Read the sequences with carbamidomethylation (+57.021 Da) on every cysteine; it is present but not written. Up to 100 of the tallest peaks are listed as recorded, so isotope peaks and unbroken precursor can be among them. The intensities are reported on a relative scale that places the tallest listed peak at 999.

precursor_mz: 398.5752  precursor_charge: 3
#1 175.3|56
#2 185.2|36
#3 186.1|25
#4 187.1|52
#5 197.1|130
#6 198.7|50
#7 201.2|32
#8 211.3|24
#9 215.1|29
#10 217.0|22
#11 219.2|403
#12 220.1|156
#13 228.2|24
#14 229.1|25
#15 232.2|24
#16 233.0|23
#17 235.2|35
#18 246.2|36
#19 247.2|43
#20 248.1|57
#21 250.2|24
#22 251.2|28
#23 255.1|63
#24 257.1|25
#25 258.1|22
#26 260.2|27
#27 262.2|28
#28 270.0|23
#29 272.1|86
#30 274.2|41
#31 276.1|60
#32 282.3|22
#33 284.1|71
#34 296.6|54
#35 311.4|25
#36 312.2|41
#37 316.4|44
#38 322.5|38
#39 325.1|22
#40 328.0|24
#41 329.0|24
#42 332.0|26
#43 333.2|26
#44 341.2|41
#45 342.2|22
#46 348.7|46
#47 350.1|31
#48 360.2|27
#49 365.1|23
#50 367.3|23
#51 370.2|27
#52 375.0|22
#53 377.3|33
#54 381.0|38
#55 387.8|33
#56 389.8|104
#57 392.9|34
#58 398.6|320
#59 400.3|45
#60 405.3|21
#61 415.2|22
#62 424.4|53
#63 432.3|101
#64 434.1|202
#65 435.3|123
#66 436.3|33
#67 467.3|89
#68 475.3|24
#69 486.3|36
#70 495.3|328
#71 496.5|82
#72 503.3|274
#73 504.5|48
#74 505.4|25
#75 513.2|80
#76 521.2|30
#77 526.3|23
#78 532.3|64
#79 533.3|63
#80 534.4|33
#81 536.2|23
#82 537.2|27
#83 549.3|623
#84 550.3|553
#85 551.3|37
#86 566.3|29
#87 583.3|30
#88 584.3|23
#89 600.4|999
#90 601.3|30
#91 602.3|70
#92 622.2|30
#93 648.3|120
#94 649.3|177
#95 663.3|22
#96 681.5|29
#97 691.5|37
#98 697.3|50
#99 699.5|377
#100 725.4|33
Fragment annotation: 246.2: y2, 432.3: y4, 467.3: a5, 495.3: b5, 496.5: b5 13C, 503.3: y5, 504.5: y5 13C, 691.5: b7, 699.5: y7
Candidates:
* ARPVAPVASVAR (0.99)
Precursor mass error: -0.2 ppm; Share of listed intensity explained: 17%; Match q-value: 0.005; Protein match: Acylpeptide hydrolase (Apeh, A0A0A6YXV0); Order not fixed by the main ion series: A1-A5, P6-V7, S9-V10, A11-R12

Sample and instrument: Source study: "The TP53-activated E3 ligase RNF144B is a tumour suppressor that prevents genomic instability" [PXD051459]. The origin of the sample is Mus musculus. Recorded for this sample: material: oncogene-expressing (E1A, HRas G12V) mouse embryonic fibroblasts; genotype: Rnf144b knockdown (shRNA); medium: DMEM with 10% FBS. Proteins were subjected to digestion with trypsin. How were the spectra acquired? On Orbitrap Eclipse, using HCD. Expect fragment mass errors of up to 0.5 m/z.